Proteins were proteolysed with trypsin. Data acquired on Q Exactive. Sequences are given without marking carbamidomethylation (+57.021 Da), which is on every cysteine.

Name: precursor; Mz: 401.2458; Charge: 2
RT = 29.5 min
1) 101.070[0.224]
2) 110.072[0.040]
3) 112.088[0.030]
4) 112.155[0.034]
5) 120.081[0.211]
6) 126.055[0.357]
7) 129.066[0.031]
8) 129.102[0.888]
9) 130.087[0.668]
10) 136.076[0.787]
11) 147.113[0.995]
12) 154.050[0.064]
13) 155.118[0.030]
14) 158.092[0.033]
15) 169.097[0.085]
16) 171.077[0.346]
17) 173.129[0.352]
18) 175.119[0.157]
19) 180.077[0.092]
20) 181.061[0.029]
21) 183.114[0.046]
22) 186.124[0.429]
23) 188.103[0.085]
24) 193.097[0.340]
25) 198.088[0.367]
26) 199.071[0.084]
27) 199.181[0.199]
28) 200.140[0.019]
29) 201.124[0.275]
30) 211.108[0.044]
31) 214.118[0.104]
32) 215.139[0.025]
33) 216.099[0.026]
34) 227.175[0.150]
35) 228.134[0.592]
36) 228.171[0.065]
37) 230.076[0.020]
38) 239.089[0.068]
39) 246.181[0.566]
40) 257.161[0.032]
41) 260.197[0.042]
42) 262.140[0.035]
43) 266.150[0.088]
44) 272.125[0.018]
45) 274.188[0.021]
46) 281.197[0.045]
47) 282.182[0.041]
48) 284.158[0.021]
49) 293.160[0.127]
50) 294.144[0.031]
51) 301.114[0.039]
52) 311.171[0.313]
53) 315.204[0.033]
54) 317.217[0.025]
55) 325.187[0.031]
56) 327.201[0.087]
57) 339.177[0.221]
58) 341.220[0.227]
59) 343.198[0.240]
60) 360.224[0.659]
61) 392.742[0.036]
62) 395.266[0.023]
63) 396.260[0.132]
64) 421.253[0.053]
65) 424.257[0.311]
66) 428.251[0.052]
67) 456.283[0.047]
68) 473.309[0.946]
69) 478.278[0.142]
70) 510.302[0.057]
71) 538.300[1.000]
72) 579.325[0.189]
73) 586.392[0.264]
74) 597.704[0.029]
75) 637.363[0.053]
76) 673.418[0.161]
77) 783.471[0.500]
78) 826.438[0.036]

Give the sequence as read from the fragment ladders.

Since the precursor at m/z 401.2458 has charge 2+, its neutral mass is 800.477 Da.

y-ion series, C-terminus onward, starting at 19.018 (water plus a proton):
y1 147.113: +128.095 = K
y2 246.181: +99.068 = V
y3 360.224: +114.043 = N
y4 473.309: +113.085 = L/I
y5 586.392: +113.083 = L/I
y6 673.418: +87.026 = S
Last y -> MH+ (whole peptide): 128.07 = Q

The peptide QSLLNVK is the match, with a theoretical mass of 800.476 Da. Caveat: nothing in these steps tells L from I.

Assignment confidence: 0.99
Peak identities:
y_1+ 147.113
y_2+ 246.181
y_3+ 360.224
y_4+ 473.309
y_5+ 586.392
y_6+ 673.418
b_2+ 216.099
y_1-H2O+ 129.102
y_1-NH3+ 130.087
y_2-H2O+ 228.171
y_3-NH3+ 343.198
y_4-NH3+ 456.283
b_2-H2O+ 198.088
b_2-NH3+ 199.071
b_3-H2O+ 311.171
b_4-H2O+ 424.257
b_5-H2O+ 538.300
b_6-H2O+ 637.363
a_1+ 101.070
a_2+ 188.103
internal SL-CO 173.129
internal SL-H2O 183.114
internal NV-CO 186.124
internal LL-CO 199.181
internal LN-CO 200.140
internal SL 201.124
internal NV 214.118
internal LL 227.175
internal LN 228.134
internal LNV 327.201
internal LLN 341.220
internal SLLN 428.251